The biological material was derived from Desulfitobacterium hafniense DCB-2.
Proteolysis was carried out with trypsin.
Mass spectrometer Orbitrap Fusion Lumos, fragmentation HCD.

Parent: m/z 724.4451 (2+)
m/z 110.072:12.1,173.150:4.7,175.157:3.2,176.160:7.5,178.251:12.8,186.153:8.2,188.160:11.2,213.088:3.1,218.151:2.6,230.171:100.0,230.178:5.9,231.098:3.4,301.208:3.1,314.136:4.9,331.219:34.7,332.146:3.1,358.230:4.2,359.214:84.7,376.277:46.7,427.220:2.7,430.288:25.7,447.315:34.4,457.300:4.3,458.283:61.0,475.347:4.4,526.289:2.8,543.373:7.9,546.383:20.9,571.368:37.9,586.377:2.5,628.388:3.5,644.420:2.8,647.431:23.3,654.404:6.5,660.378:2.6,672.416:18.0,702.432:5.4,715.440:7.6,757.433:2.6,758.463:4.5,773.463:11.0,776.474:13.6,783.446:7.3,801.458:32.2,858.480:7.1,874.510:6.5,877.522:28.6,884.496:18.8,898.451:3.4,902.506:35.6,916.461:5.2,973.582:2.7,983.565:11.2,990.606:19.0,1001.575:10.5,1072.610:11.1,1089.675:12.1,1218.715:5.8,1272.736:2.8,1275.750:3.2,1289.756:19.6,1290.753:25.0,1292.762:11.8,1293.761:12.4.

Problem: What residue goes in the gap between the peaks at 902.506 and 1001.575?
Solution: Peak-to-peak difference 99.069; matches valine (V), residue mass 99.068.

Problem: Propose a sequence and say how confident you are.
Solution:
1. (tmt)-EVLTQ(deam)TVAK(tmt), 0.99

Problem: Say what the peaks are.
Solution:
| m/z | ion |
|---|---|
| 376.277 | y1 |
| 447.315 | y2 |
| 546.383 | y3 |
| 647.431 | y4 |
| 776.474 | y5 |
| 877.522 | y6 |
| 990.606 | y7 |
| 1089.675 | y8 |
| 359.214 | b1 |
| 458.283 | b2 |
| 571.368 | b3 |
| 672.416 | b4 |
| 801.458 | b5 |
| 902.506 | b6 |
| 1001.575 | b7 |
| 1072.610 | b8 |
| 758.463 | y5-H2O |
| 973.582 | y7-NH3 |
| 654.404 | b4-H2O |
| 783.446 | b5-H2O |
| 884.496 | b6-H2O |
| 983.565 | b7-H2O |
| 331.219 | a1 |
| 430.288 | a2 |
| 543.373 | a3 |
| 644.420 | a4 |
| 773.463 | a5 |
| 874.510 | a6 |
| 715.440 | precursor-H2O++ |
| 213.088 | int(TQ(deam)-H2O) |
| 231.098 | int(TQ(deam)) |
| 314.136 | int(TQ(deam)T-H2O) |
| 332.146 | int(TQ(deam)T) |
| 230.171 | cleaved tag |

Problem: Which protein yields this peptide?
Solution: Ribonuclease Y (rny, Q24W62), residues 135 to 143.